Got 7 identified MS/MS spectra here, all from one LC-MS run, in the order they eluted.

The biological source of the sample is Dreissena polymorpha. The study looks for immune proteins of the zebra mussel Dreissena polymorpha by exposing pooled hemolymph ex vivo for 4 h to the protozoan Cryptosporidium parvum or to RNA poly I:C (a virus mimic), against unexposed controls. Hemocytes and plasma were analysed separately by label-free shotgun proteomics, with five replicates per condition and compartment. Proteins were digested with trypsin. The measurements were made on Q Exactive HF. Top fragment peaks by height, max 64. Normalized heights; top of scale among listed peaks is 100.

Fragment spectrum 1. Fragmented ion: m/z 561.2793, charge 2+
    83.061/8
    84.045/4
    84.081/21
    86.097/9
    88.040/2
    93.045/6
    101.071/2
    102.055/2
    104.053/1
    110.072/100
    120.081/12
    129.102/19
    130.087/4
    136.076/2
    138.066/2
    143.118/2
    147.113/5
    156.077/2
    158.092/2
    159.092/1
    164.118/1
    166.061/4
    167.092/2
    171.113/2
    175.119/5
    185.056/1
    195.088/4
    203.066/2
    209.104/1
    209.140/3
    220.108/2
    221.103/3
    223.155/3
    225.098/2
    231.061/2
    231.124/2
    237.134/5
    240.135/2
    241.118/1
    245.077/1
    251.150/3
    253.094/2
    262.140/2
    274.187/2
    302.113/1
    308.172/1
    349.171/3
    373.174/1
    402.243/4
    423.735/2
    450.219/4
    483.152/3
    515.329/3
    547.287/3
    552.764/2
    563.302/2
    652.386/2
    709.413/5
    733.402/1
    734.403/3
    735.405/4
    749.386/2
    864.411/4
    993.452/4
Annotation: y1 +K (147.11) | y2 +D (262.14) | y3 +S (349.17) | y4 +T (450.22) | y5 +L (563.30) | y6 +W (749.39) | y7 +D (864.41) | y8 +E (993.45) | b3 +KED (373.17) | y1-H2O (129.10) | y1-NH3 (130.09) | b2-H2O (240.14) | b2-NH3 (241.12) | precursor-NH3 2+ (552.76) | immonium E-H2O (84.05) | immonium K-NH3 (84.08) | immonium L/I (86.10) | immonium D (88.04) | immonium E (102.06) | immonium W (159.09)
Proposed peptide: KEDWLTSDK (0.90)
Protein match: Enolase (DPMN_159151, A0A9D4IQG2) | Taxon: Dreissena polymorpha

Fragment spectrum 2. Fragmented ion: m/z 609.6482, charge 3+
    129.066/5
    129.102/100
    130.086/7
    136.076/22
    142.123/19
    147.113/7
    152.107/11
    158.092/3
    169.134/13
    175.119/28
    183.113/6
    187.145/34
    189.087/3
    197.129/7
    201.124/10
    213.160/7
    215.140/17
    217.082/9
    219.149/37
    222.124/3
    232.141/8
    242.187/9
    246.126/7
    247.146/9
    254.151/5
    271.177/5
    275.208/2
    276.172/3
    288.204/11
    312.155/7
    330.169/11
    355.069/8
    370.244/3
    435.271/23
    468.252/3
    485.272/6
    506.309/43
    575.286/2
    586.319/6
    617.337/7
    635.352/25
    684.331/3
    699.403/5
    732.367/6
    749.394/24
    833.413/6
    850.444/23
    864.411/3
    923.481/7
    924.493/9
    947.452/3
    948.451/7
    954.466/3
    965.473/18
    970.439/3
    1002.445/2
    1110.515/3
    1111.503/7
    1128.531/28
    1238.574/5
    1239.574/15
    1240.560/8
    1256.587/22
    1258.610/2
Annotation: y1 +R (175.12) | y2 +L (288.20) | y3 +F (435.27) | y4 +A (506.31) | y5 +E (635.35) | y6 +N (749.39) | y7 +T (850.44) | y8 +D (965.47) | y9 +Y (1128.53) | y10 +Q (1256.59) | b2 +LT (215.14) | b3 +D (330.17) | b6 +LKQ (699.40) | y1-NH3 (158.09) | y2-NH3 (271.18) | y5-H2O (617.34) | y6-NH3 (732.37) | y7-NH3 (833.41) | y8-H2O (947.45) | y8-NH3 (948.45) | y9-H2O (1110.52) | y9-NH3 (1111.50) | y10-H2O (1238.57) | y10-NH3 (1239.57) | y11-NH3 2+ (684.33) | b2-H2O (197.13) | b3-H2O (312.16) | a2 (187.15) | int(TD-CO) (189.09) | int(TD) (217.08) | int(LK) (242.19) | int(LKQ) (370.24) | int(DLKQ) (485.27) | immonium Y (136.08)
Proposed peptide: LTDLKQYDTNEAFLR (0.99)

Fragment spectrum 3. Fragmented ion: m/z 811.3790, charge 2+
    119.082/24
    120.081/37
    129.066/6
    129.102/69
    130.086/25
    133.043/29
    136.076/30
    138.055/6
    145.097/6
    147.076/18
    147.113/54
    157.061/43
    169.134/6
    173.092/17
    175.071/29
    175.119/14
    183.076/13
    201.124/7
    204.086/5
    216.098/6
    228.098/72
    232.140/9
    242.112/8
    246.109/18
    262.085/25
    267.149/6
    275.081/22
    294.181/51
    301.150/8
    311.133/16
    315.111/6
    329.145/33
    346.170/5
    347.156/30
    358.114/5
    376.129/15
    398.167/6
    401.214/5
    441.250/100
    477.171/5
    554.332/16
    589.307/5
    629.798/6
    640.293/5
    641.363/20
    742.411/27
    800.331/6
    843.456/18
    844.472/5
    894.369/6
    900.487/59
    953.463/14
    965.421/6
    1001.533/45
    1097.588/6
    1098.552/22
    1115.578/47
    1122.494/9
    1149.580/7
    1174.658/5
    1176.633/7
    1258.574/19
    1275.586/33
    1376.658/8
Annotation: y1 +K (147.11) | y2 +F (294.18) | y3 +F (441.25) | y4 +I (554.33) | y5 +S (641.36) | y6 +T (742.41) | y7 +T (843.46) | y8 +G (900.49) | y9 +T (1001.53) | y10 +N (1115.58) | y11 +C(cam) (1275.59) | y12 +T (1376.66) | b2 +SS (175.07) | b3 +A (246.11) | b4 +T (347.16) | y1-H2O (129.10) | y1-NH3 (130.09) | y10-NH3 (1098.55) | y11-NH3 (1258.57) | y11-NH3 2+ (629.80) | b2-H2O (157.06) | b3-H2O (228.10) | b4-H2O (329.15) | a2 (147.08) | int(AT-CO) (145.10) | int(AT) (173.09) | int(SI) (201.12) | int(NT) (216.10) | int(TC(cam)) (262.09) | int(C(cam)N) (275.08) | int(TC(cam)N) (376.13) | immonium F (120.08) | immonium C(cam) (133.04)
Proposed peptide: SSATC(cam)NTGTTSIFFK (0.99)

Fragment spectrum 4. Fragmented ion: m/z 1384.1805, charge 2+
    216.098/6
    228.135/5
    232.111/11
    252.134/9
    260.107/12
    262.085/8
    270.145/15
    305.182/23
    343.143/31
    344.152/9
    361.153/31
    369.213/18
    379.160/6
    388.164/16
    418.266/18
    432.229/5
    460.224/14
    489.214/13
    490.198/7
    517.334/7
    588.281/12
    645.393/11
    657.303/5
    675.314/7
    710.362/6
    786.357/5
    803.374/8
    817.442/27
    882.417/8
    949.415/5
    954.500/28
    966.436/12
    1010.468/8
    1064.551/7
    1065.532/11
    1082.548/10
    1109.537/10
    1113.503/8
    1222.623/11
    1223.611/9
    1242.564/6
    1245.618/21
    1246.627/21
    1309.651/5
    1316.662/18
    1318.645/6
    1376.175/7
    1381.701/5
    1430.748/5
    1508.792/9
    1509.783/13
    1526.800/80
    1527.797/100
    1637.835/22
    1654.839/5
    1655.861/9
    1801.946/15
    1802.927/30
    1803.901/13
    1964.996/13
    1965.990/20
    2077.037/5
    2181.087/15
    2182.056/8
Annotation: y3 +SAK (305.18) | y4 +L (418.27) | y5 +V (517.33) | y6 +Q (645.39) | y8 +GD (817.44) | y9 +H (954.50) | y11 +YQ (1245.62) | y12 +A (1316.66) | y14 +PL (1526.80) | y17 +YFQ (1965.00) | b3 +VTC(cam) (361.15) | b4 +V (460.22) | b5 +Q (588.28) | b6 +S (675.31) | b7 +Q (803.37) | b8 +Y (966.44) | b9 +F (1113.50) | y10-H2O (1064.55) | y10-NH3 (1065.53) | y14-H2O (1508.79) | y14-NH3 (1509.78) | y15-NH3 (1637.84) | b3-H2O (343.14) | b6-H2O (657.30) | b8-NH3 (949.42) | a4 (432.23) | int(QS) (216.10) | int(VQ) (228.14) | int(C(cam)V-CO) (232.11) | int(C(cam)V) (260.11) | int(TC(cam)) (262.09) | int(SQY) (379.16) | int(C(cam)VQ) (388.16) | int(TC(cam)VQ) (489.21) | int(PLAYQH) (710.36) | y11 iso1 (1246.63) | y14 iso1 (1527.80) | y17 iso1 (1965.99)
Proposed peptide: VTC(cam)VQSQYFQPLAYQHGDQVLSAK (0.99)
Protein match: Vitellogenin domain-containing protein (DPMN_192633, A0A9D4BFA6) | Taxon: Dreissena polymorpha

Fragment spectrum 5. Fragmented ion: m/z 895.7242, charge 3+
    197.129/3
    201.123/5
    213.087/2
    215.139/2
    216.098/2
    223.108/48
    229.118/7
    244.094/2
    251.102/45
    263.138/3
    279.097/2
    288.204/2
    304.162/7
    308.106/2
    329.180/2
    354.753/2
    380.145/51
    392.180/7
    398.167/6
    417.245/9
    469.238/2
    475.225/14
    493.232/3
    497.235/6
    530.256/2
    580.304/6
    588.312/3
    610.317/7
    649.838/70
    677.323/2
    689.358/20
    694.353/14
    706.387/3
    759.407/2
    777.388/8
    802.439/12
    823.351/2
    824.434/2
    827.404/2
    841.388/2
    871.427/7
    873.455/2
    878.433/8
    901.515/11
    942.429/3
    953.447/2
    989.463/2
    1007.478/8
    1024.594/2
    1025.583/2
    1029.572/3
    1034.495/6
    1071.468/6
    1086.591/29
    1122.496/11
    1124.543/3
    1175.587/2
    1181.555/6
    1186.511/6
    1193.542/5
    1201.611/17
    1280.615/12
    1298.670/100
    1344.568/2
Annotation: y2 +ER (304.16) | y3 +L (417.25) | y4 +Y (580.30) | y5 +N (694.35) | y6 +M(ox) (841.39) | y7 +T (942.43) | y8 +E (1071.47) | y9 +D (1186.51) | y11 +SA (1344.57) | b2 +ID (229.12) | b3 +Y (392.18) | b8 (871.43) | b9 +Y (1034.50) | b10 +F (1181.56) | y5-NH3 (677.32) | y6-CH4SO (777.39) | y7-CH4SO (878.43) | y8-CH4SO (1007.48) | y9-CH4SO (1122.50) | y10-CH4SO (1193.54) | a2 (201.12)
Proposed peptide: IDYVAAHTYFC(cam)SADETM(ox)NYLER (0.90)
Protein match: Asl1-like glycosyl hydrolase catalytic domain-containing protein (DPMN_048443, A0A9D4DA12) | Taxon: Dreissena polymorpha

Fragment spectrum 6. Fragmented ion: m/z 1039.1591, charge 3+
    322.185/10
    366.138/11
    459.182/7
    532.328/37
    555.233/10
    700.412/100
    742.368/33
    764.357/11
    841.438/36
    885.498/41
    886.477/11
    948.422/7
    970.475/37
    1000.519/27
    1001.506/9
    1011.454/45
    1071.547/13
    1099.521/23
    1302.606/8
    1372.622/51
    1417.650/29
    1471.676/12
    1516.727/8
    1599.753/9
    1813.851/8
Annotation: y2 +FR (322.19) | y4 +PI (532.33) | y6 +PA (700.41) | y8 +GQ (885.50) | y9 +D (1000.52) | y10 +A (1071.55) | y12 +C(cam)A (1302.61) | y13 +D (1417.65) | y14 +V (1516.73) | b6 (742.37) | b7 +V (841.44) | b8 +E (970.48) | b9 +E (1099.52) | b12 +GTD (1372.62) | b13 +V (1471.68) | b14 +Q (1599.75) | b16 +VD (1813.85)
Proposed peptide: RVDEIEVEEGTDVQVDC(cam)AADGQPAPIFR (0.99)
Protein match: Peroxidasin (DPMN_039541, A0A9D4CW58) | Taxon: Dreissena polymorpha

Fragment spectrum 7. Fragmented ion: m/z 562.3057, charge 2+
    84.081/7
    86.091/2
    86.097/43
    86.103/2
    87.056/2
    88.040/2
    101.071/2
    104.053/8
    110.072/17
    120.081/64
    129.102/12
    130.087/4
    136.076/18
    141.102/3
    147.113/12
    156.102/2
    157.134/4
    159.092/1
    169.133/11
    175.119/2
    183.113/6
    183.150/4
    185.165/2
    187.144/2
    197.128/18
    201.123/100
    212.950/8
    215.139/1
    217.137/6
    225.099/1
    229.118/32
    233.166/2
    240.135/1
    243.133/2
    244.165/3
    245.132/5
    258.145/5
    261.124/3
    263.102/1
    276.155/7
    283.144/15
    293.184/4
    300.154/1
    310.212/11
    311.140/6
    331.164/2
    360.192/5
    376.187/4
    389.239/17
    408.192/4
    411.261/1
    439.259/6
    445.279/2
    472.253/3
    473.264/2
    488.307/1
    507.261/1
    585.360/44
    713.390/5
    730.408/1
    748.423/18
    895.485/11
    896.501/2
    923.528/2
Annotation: y1 +K (147.11) | y2 +E (276.16) | y3 +I (389.24) | y4 +V (488.31) | y5 +P (585.36) | y5 2+ (293.18) | y6 +Y (748.42) | y7 +F (895.49) | b2 +DL (229.12) | b3 +F (376.19) | y1-H2O (129.10) | y1-NH3 (130.09) | y2-H2O (258.15) | y6-H2O (730.41) | a1 (88.04) | a2 (201.12) | int(PV-CO) (169.13) | int(PV) (197.13) | int(IE-CO) (215.14) | int(IE) (243.13) | int(YP) (261.12) | int(FY-CO) (283.14) | int(PVI) (310.21) | int(FY) (311.14) | int(YPV) (360.19) | int(FYP) (408.19) | int(FYPV) (507.26) | immonium K-NH3 (84.08) | immonium L/I (86.10) | immonium F (120.08) | immonium Y (136.08)
Proposed peptide: DLFYPVIEK (0.99)